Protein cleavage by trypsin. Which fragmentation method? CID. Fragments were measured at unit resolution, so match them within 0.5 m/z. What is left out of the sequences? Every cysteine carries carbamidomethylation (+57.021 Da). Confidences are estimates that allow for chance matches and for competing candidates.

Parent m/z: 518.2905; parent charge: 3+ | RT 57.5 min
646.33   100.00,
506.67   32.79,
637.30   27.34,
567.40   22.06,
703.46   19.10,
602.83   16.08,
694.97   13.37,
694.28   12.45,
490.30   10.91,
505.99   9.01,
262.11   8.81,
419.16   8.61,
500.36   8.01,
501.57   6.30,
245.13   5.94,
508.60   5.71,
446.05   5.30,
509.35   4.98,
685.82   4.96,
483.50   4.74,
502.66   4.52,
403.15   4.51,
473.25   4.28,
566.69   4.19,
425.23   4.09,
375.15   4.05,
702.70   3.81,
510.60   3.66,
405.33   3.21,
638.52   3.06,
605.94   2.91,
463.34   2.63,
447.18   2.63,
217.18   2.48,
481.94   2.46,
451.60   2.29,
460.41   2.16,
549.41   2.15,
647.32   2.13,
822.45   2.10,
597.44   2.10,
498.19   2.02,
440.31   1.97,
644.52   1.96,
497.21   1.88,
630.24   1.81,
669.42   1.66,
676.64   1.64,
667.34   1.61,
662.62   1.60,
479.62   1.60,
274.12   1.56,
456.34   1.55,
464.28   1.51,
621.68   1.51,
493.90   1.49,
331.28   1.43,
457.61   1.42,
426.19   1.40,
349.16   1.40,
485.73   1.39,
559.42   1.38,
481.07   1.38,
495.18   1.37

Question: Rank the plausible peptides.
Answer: FNSAIEASK[Label:13C(6)15N(2)]VELTK[Label:13C(6)15N(2)], probability 0.99

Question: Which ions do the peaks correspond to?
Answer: 245.13 -> b2-NH3 | 262.11 -> b2 | 403.15 -> b4-NH3 | 498.19 -> y4 | 567.40 -> y10²⁺ | 597.44 -> y5 | 602.83 -> y11²⁺ | 637.30 -> y12-H2O²⁺ | 646.33 -> y12²⁺ | 703.46 -> y13²⁺

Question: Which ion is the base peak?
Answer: m/z 646.33, ion y12²⁺, the last 12 residues (SAIEASKVELTK), charge 2+.